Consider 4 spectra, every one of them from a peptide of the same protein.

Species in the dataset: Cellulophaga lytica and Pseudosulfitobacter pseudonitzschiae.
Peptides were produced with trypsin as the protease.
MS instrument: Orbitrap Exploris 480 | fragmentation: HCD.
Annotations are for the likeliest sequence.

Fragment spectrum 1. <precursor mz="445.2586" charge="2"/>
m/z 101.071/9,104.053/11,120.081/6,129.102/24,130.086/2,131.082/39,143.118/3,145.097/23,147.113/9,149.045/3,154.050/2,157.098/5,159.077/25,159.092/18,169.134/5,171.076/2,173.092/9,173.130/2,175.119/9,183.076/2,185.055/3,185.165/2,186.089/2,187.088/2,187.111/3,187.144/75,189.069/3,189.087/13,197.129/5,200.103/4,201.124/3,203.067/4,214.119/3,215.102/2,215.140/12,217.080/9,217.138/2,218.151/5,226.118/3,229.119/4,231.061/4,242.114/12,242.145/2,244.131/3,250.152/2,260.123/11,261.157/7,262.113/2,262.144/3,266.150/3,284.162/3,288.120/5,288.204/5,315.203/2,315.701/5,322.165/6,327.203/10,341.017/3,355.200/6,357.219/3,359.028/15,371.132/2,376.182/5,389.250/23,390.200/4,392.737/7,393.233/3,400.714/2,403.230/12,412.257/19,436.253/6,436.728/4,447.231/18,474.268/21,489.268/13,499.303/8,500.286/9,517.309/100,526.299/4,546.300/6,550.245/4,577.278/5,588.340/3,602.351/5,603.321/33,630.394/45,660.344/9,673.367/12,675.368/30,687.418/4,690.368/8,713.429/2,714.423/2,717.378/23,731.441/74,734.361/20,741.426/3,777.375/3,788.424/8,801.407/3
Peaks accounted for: 175.119 [y1]; 288.204 [y2]; 389.250 [y3]; 517.309 [y4]; 630.394 [y5]; 315.701 [y5²⁺]; 731.441 [y6]; 159.077 [b2]; 260.123 [b3]; 499.303 [y4-H2O]; 500.286 [y4-NH3]; 250.152 [y4-H2O²⁺]; 713.429 [y6-H2O]; 357.219 [y6-H2O²⁺]; 392.737 [y7-H2O²⁺]; 393.233 [y7-NH3²⁺]; 242.114 [b3-H2O]; 355.200 [b4-H2O]; 131.082 [a2]; 436.253 [prec-H2O²⁺]; 101.071 [immonium Q]
Peptide: SATIQTIR
Estimated probability: 0.99
Further peaks fit a co-eluting peptide: GVMGVGTNR, 2+, precursor 445.73. Ions: 157.098 [b2]; 447.231 [y4]; 546.300 [y5]; 603.321 [y6]; 734.361 [y7]

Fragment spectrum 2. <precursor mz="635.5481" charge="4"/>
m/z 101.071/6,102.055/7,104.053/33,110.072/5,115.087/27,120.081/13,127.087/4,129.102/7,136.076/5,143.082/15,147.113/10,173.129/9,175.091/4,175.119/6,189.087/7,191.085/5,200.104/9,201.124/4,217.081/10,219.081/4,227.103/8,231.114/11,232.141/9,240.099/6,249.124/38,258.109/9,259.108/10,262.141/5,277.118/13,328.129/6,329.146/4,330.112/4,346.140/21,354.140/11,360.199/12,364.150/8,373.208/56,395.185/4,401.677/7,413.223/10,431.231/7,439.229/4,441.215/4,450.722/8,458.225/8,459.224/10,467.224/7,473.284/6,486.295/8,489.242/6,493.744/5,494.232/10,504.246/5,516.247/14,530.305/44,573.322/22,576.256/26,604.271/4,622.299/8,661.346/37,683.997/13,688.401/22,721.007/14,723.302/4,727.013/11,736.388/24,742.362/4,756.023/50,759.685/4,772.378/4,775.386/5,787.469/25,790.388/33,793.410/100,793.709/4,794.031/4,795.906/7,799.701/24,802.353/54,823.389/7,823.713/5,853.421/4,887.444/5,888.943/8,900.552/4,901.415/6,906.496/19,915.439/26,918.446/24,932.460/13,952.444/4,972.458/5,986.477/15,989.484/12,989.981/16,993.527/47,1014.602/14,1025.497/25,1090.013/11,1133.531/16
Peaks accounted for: 147.113 [y1]; 262.141 [y2]; 494.232 [y4]; 723.302 [y6]; 795.906 [y13²⁺]; 853.421 [y14²⁺]; 888.943 [y15²⁺]; 932.460 [y16²⁺]; 989.981 [y17²⁺]; 1025.497 [y18²⁺]; 683.997 [y18³⁺]; 1090.013 [y19²⁺]; 727.013 [y19³⁺]; 1133.531 [y20²⁺]; 756.023 [y20³⁺]; 799.701 [y21³⁺]; 823.389 [y22³⁺]; 143.082 [b2]; 129.102 [y1-H2O]; 115.087 [a2]; 102.055 [immonium E]; 104.053 [immonium M]
Peptide: AAMSEADSADKLREDILNDTMDK
Estimated probability: 0.99
Further peaks fit a co-eluting peptide: HFQYPEIAQEMGIQGR, 3+, precursor 635.31. Ions: 175.119 [y1]; 232.141 [y2]; 360.199 [y3]; 473.284 [y4]; 530.305 [y5]; 576.256 [b4]; 661.346 [y6]; 790.388 [y7]; 802.353 [b6]; 915.439 [b7]; 918.446 [y8]; 986.477 [b8]; 989.484 [y9]

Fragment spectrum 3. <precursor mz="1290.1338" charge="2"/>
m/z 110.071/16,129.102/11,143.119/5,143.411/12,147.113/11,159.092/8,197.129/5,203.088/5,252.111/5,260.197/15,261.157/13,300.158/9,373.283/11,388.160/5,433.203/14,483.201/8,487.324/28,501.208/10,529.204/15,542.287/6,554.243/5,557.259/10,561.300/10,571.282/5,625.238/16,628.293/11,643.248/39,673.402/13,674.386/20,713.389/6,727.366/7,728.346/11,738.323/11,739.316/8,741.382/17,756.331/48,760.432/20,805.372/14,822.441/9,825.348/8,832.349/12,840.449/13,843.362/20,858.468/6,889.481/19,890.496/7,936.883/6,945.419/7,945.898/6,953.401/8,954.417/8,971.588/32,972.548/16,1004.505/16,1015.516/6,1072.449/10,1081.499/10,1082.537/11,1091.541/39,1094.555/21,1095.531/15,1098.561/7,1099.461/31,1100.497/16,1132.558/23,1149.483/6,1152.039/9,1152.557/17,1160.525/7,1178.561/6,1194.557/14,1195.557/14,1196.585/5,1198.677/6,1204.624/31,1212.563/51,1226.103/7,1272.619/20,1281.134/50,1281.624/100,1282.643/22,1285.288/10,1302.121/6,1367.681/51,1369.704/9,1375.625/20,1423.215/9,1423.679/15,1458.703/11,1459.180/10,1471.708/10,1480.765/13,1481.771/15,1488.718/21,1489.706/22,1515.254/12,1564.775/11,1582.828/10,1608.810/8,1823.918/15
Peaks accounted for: 147.113 [y1]; 260.197 [y2]; 373.283 [y3]; 487.324 [y4]; 673.402 [y5]; 760.432 [y6]; 889.481 [y7]; 1004.505 [y8]; 1091.541 [y9]; 1204.624 [y10]; 1367.681 [y11]; 1480.765 [y12]; 1608.810 [y13]; 1823.918 [y15]; 1094.555 [y18²⁺]; 529.204 [b4]; 643.248 [b5]; 756.331 [b6]; 843.362 [b7]; 1212.563 [b10]; 1375.625 [b11]; 1488.718 [b12]; 1160.525 [b19²⁺]; 129.102 [y1-H2O]; 625.238 [b5-H2O]; 738.323 [b6-H2O]; 825.348 [b7-H2O]; 953.401 [b8-H2O]; 1194.557 [b10-H2O]; 945.419 [b16-NH3²⁺]; 501.208 [a4]; 1281.134 [prec-H2O²⁺]; 1281.624 [prec-NH3²⁺]; 252.111 [internal HN]; 388.160 [internal SWN]; 110.071 [immonium H]; 159.092 [immonium W]; 1195.557 [b10-H2O isotope]; 1481.771 [y12 isotope]
Peptide: EFDHNLSQQIYLSDESWNIIK
Estimated probability: 0.99
Further peaks fit a co-eluting peptide: IGIEEGAAVLAGGEAGNYEGELADGYYVQPTVLKGDNK, 3+, precursor 1289.97. Ions: 261.157 [y2]; 433.203 [y4]; 561.300 [y5]; 674.386 [y6]; 741.382 [b8]; 840.449 [b9]; 1198.677 [y11]

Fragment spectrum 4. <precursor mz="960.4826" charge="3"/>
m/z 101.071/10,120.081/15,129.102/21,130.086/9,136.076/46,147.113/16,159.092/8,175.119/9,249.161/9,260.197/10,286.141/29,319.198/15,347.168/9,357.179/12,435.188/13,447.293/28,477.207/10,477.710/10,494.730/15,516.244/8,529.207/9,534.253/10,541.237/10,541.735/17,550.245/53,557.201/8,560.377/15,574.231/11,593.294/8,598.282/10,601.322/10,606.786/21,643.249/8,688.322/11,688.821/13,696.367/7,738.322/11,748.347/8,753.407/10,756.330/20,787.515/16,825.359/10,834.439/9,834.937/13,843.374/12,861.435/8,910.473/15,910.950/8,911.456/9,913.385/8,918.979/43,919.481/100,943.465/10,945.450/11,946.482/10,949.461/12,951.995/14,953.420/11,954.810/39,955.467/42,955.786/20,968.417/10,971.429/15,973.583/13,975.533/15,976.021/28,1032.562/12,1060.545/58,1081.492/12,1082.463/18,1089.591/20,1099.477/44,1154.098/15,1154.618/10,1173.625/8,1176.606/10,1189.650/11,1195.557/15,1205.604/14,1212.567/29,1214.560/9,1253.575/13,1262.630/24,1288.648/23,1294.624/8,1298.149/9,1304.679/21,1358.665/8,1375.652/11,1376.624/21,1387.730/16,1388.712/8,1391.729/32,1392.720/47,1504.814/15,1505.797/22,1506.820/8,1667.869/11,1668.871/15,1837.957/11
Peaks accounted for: 147.113 [y1]; 319.198 [y3]; 447.293 [y4]; 560.377 [y5]; 787.515 [y7]; 973.583 [y8]; 1189.650 [y10]; 1304.679 [y11]; 1391.729 [y12]; 696.367 [y12²⁺]; 1504.814 [y13]; 1667.869 [y14]; 834.439 [y14²⁺]; 529.207 [b4]; 643.249 [b5]; 756.330 [b6]; 843.374 [b7]; 971.429 [b8]; 1099.477 [b9]; 550.245 [b9²⁺]; 1212.567 [b10]; 606.786 [b10²⁺]; 1375.652 [b11]; 688.322 [b11²⁺]; 129.102 [y1-H2O]; 130.086 [y1-NH3]; 946.482 [y16-NH3²⁺]; 738.322 [b6-H2O]; 825.359 [b7-H2O]; 953.420 [b8-H2O]; 477.207 [b8-H2O²⁺]; 477.710 [b8-NH3²⁺]; 1082.463 [b9-NH3]; 541.237 [b9-H2O²⁺]; 541.735 [b9-NH3²⁺]; 1195.557 [b10-NH3]; 598.282 [b10-NH3²⁺]; 1358.665 [b23-NH3²⁺]; 954.810 [prec-NH3³⁺]; 101.071 [immonium Q]; 120.081 [immonium F]; 136.076 [immonium Y]; 159.092 [immonium W]; 688.821 [b11²⁺ isotope]; 834.937 [y14²⁺ isotope]; 1392.720 [y12 isotope]; 1668.871 [y14 isotope]
Peptide: EFDHNLSQQIYLSDESWNIIKTAK
Estimated probability: 0.99

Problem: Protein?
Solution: Uncharacterized protein (Celly_2764, F0RB04, Cellulophaga lytica).

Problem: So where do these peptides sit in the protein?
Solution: EFDHNLSQQIYLSDESWNIIK (98-118), EFDHNLSQQIYLSDESWNIIKTAK (98-121), SATIQTIR (122-129), AAMSEADSADKLREDILNDTMDK (131-153).

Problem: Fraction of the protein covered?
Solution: 32% (55 of 172 residues).